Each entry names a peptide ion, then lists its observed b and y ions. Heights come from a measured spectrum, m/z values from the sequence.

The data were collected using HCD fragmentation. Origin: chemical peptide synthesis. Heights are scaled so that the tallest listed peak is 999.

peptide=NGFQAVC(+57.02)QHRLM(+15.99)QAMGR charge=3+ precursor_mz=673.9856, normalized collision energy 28
172.072 214 b2
175.119 20 y1
319.140 384 b3
447.199 28 b4
489.752 81 y8++
518.236 75 b5
558.282 144 y9++
562.277 120 y5
599.780 24 b10++
617.304 178 b6
622.311 77 y10++
656.322 163 b11++
702.326 465 y11++
751.860 495 y12++
787.379 999 y13++
851.408 857 y14++
924.943 78 y15++
953.453 69 y16++

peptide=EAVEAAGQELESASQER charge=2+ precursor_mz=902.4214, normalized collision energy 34
175.119 172 y1
201.087 570 b2
300.155 349 b3
304.162 69 y2
429.198 89 b4
432.220 62 y3
500.235 71 b5
519.252 192 y4
571.272 42 b6
590.289 154 y5
628.294 31 b7
677.321 471 y6
806.364 383 y7
885.395 21 b9
919.448 438 y8
1048.491 449 y9
1176.549 180 y10
1233.571 999 y11
1304.608 652 y12
1375.645 406 y13
1504.687 203 y14
1603.756 10 y15

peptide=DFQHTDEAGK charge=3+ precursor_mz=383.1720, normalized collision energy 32
147.113 679 y1
204.134 999 y2
275.171 657 y3
379.177 255 y7++
404.214 413 y4
519.241 306 y5
620.289 637 y6
757.348 232 y7